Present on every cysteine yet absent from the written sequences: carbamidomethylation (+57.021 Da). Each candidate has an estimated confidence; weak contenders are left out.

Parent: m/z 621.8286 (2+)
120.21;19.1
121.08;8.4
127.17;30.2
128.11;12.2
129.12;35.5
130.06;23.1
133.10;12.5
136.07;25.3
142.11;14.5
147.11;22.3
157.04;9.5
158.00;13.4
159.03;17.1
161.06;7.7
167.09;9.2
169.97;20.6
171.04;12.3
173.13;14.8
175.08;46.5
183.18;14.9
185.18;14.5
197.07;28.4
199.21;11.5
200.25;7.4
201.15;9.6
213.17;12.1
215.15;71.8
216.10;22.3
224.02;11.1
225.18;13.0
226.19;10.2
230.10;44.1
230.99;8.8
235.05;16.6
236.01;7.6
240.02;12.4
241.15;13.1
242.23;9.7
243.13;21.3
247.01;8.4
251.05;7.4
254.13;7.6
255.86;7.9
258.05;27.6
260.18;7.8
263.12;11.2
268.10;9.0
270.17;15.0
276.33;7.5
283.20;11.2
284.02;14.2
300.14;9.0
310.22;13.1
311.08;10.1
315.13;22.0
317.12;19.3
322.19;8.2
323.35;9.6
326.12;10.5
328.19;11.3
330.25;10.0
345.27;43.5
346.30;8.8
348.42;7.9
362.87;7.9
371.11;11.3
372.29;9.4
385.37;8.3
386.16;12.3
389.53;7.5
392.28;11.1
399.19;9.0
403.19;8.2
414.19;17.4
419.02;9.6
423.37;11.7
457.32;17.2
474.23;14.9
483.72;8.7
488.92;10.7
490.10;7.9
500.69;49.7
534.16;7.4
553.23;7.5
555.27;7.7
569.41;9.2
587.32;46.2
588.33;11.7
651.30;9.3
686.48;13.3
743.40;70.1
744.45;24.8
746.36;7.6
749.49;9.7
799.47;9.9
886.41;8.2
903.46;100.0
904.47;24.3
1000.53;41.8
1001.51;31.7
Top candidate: ELPCGVLEGLR (99%)
Molecular formula: C53H91N15O17S
Matched intensity: 39%
Bonds covered: 8 of 10
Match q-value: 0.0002
Precursor neutral mass: 1241.643 Da
Stretches of unproven order: E1-L2, G9-L10
Interpreted peaks: y1 = 175.08, y3 = 345.27, y4 = 474.23, y5 = 587.32, y6 = 686.48, y7 = 743.40, y8 = 903.46, y9 = 1000.53, y9++ = 500.69, b2 = 243.13, y2-H2O = 270.17, y3-NH3 = 328.19, y8-NH3 = 886.41, b2-H2O = 225.18, b3-H2O = 322.19, a2 = 215.15, y5 isotope = 588.33, y7 isotope = 744.45, y8 isotope = 904.47, y9 isotope = 1001.51

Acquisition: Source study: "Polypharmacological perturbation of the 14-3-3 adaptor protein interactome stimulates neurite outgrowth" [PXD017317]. Derived from Rattus norvegicus. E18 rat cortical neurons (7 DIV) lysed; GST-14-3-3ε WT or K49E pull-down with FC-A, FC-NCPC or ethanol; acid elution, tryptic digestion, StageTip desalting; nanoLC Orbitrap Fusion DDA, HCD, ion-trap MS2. The sample was digested using trypsin. Instrument used: Orbitrap Fusion. MS2 resolution: low (0.5 m/z tolerance).